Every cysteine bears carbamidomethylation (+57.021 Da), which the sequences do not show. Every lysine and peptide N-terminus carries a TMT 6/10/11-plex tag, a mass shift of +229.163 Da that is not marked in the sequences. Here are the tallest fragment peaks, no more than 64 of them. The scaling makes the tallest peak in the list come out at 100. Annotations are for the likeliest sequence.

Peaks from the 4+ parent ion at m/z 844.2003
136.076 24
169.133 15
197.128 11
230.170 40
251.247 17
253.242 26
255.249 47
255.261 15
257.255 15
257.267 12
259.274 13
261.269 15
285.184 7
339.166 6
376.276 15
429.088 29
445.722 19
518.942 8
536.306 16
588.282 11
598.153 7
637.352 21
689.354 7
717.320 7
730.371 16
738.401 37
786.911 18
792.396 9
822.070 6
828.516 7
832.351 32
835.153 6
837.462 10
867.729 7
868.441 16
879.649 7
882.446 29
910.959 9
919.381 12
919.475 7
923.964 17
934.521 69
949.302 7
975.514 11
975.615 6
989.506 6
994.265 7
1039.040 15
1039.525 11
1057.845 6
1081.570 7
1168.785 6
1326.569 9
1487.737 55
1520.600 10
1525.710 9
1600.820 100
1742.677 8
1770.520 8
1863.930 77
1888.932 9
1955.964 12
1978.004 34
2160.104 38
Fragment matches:
376.28	y1 +K
536.31	y2 +C
637.35	y3 +T
738.40	y4 +T
837.46	y5 +V
934.52	y6 +P
588.28	b3 +NED
717.32	b4 +E
832.35	b5 +D
919.38	b6 +S
1487.74	b9 +PNK
1600.82	b10 +L
882.45	b11 2+ +Y
1978.00	b13 +TL
989.51	b13 2+
1039.04	b14 2+ +V
792.40	b10-NH3 2+
923.96	b12-H2O 2+
2160.10	b15-H2O
169.13	internal VP-CO
197.13	internal VP
136.08	immonium Y
230.17	intact tag
Peptide call: NEDEDSPNKLYTLVTYVPVTTCK (99%)
Mods: only the fixed ones
Chemical formula: C141[13C]12H244N31[15N]3O48S
Calculated monoisotopic mass: 3372.7732 Da
Share of listed intensity explained: 53%
Cleavages seen: 15 of 22
Neutral mass: 3372.772 Da
Order not fixed by the main ion series: N1-D3, P7-K9, T12-L13, T15-V17

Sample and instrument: The sample is from Cyprinodon variegatus. Recorded for this sample: run type: fraction series; material: liver; sex: male; TMT mix: 5 ethinyl estradiol 100 ng/L pools and 5 solvent control (DMSO) pools; time: 7 days exposure. Proteins were digested with trypsin. Mass spectrometer: LTQ Orbitrap Elite.